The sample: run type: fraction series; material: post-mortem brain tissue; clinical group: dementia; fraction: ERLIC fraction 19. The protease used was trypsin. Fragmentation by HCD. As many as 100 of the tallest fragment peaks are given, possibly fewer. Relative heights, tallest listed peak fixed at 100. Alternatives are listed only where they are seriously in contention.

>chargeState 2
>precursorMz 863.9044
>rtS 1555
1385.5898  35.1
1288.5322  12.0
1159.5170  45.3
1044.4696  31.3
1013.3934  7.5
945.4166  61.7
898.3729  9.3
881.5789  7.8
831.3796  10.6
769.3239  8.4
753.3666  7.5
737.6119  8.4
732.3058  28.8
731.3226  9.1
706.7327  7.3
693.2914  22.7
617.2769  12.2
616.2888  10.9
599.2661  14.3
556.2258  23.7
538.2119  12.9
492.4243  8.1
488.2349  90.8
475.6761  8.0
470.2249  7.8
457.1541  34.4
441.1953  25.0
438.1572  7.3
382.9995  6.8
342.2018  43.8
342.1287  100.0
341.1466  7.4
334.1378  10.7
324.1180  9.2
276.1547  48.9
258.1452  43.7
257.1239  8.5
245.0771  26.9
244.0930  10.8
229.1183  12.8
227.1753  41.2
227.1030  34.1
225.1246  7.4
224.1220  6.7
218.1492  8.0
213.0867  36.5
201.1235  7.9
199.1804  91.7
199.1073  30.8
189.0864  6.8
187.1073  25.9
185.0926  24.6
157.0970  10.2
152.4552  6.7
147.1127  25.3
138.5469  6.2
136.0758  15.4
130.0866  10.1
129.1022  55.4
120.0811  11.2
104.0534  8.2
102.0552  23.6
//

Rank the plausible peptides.
#1 LLDPEDVNVDQ(+0.98)PDEK, almost certain, 98%

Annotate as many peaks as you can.
imm(E) 102.0552
y1-H2O 129.1022
y1-NH3 130.0866
y1 147.1127
int(DP-CO) 185.0926
int(PE-CO) 199.1073
a2 199.1804
int(LD-CO) 201.1235
int(DP) 213.0867
int(PE) 227.1030
b2 227.1753
int(LD) 229.1183
int(ED) 245.0771
y2-H2O 258.1452
y2 276.1547
int(DPE-H2O) 324.1180
int(DPE) 342.1287
b3 342.2018
int(PEDV) 441.1953
int(DPED) 457.1541
y4-H2O 470.2249
y4 488.2349
y5-H2O 599.2661
y5 617.2769
y6 732.3058
y7 831.3796
y8 945.4166
y9 1044.4696
y10 1159.5170
y12 1385.5898

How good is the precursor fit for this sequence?
We calculate m/z 863.9045, so the error is -0.1 ppm.